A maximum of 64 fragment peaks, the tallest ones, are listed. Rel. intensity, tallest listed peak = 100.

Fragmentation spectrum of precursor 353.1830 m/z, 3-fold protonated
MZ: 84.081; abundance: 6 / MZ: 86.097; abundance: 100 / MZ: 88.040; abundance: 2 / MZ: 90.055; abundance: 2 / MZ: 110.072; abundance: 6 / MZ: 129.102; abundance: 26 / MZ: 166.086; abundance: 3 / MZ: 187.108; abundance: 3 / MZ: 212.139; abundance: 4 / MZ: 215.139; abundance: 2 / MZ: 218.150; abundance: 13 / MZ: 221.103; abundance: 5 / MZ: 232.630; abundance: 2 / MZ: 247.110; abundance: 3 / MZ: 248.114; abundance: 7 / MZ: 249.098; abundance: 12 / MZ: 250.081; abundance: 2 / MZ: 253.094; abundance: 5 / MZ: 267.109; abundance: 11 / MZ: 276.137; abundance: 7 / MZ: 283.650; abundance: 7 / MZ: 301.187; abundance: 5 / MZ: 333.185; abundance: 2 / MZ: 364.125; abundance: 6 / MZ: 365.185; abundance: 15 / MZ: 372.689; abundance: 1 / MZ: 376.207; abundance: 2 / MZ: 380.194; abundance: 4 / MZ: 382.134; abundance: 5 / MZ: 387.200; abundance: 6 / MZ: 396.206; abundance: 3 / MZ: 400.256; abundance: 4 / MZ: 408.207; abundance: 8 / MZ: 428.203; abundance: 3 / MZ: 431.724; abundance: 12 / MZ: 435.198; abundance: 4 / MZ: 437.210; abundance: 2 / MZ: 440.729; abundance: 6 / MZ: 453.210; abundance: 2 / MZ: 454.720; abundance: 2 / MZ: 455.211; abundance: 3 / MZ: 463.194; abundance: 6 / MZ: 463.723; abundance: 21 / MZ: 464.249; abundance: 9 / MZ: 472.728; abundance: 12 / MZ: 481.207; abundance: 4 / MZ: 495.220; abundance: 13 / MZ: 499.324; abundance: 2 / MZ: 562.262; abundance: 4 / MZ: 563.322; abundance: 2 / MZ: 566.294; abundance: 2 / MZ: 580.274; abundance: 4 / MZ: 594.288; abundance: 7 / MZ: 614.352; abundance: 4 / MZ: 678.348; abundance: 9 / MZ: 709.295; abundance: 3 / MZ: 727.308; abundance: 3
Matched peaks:
90.055 y1 +A
218.150 y2 +K
365.185 y3 +M[Oxidation]
464.249 y4 +V
232.630 y4++
563.322 y5 +V
678.348 y6 +D
408.207 y7++ +H
472.728 y8++ +E
380.194 b3 +IEH
495.220 b4 +D
248.114 b4++
594.288 b5 +V
301.187 y3-CH4SO
400.256 y4-CH4SO
499.324 y5-CH4SO
614.352 y6-CH4SO
376.207 y7-CH4SO++
440.729 y8-CH4SO++
463.723 y8-H2O++
215.139 a2
566.294 a5
247.110 internal-VM[Oxidation]
249.098 internal-EH-H2O
253.094 internal-HD
267.109 internal-EH
276.137 internal-M[Oxidation]K
364.125 internal-EHD-H2O
382.134 internal-EHD
481.207 internal-EHDV
84.081 immonium K-NH3
86.097 immonium L/I
88.040 immonium D
110.072 immonium H
Top hit: IEHDVVM[Oxidation]KA (firm, 99%)
Precursor mass error: -0.2 ppm
Bond coverage: 8 of 8
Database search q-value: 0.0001
Organism: Homo sapiens
Neutral mass: 1056.527 Da

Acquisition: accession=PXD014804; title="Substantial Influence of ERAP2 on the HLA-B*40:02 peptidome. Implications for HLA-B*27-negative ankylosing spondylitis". Taxon: Homo sapiens. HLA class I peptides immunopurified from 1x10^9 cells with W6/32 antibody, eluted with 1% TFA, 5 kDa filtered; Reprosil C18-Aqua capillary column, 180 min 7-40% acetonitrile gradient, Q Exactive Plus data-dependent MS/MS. The peptides were not produced by a protease digestion step. Fragmentation was carried out by HCD.